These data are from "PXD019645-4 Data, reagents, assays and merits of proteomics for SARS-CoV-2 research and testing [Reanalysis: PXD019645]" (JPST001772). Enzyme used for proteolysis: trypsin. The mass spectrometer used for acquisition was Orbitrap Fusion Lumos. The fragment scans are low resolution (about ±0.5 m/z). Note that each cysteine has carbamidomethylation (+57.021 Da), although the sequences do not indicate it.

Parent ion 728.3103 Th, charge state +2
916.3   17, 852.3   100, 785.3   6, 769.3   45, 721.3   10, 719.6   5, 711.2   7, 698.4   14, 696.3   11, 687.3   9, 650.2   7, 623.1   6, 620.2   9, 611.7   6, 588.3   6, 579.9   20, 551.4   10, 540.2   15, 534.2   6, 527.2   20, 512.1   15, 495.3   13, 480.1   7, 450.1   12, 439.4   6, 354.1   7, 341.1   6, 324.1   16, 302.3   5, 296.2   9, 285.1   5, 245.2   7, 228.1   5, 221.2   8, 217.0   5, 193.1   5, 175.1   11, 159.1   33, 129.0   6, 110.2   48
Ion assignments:
| m/z | ion |
|---|---|
| 175.1 | y1+ +R |
| 450.1 | y4+ +GMS |
| 551.4 | y5+ +T |
| 698.4 | y6+ +F |
| 769.3 | y7+ +A |
| 916.3 | y8+ +M(ox) |
| 527.2 | y9++ +H |
| 620.2 | y10++ +W |
| 217.0 | b2+ +TD |
| 540.2 | b4+ +WH |
| 687.3 | b5+ +M(ox) |
| 245.2 | y2-NH3+ |
| 534.2 | y5-NH3+ |
| 110.2 | imm H |
| 159.1 | imm W |
Peptide matches:
1. TDWHM(ox)AFTGMSR (confidence 99%)
Formula: C62H90N18O19S2 | Monoisotopic mass: 1454.6071 Da | Precursor error: -0.7 ppm | Bond coverage: 8 of 11 | Residues the ladder does not order: T1-D2, G9-S11